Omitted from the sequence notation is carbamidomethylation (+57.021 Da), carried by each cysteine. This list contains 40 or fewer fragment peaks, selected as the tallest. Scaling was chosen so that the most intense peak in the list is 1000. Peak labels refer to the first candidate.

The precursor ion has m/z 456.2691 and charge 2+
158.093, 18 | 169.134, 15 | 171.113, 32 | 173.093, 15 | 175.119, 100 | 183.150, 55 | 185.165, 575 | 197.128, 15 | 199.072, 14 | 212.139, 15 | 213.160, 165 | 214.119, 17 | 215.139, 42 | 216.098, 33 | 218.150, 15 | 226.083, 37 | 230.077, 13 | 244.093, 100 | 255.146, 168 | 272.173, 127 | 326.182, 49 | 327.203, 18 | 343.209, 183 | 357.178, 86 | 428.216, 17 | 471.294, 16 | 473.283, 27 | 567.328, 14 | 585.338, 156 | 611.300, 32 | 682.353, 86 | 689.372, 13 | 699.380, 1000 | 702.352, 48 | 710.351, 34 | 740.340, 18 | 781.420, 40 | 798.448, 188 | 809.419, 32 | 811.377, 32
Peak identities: y1-NH3 158.093, y1 175.119, a2 185.165, b2 213.160, internal VN 214.119, internal NE-CO 216.098, internal NE-H2O 226.083, internal NE 244.093, y2-NH3 255.146, y2 272.173, y3-NH3 326.182, b3 327.203, y3 343.209, internal NEL 357.178, internal NELA 428.216, y5-H2O 567.328, y5 585.338, y6-NH3 682.353, y6 699.380, y7-NH3 781.420, y7 798.448
Proposed peptides:
* IVNELAPR | 0.98
Mods: none; Chemical formula: C40H70N12O12; Monoisotopic mass: 910.5236 Da; Error: +0.0 ppm; Matched intensity: 87%; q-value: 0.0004; Residues the ladder does not order: E4-L5

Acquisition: Digestion of the proteins employed trypsin. The instrument in this experiment was Q Exactive.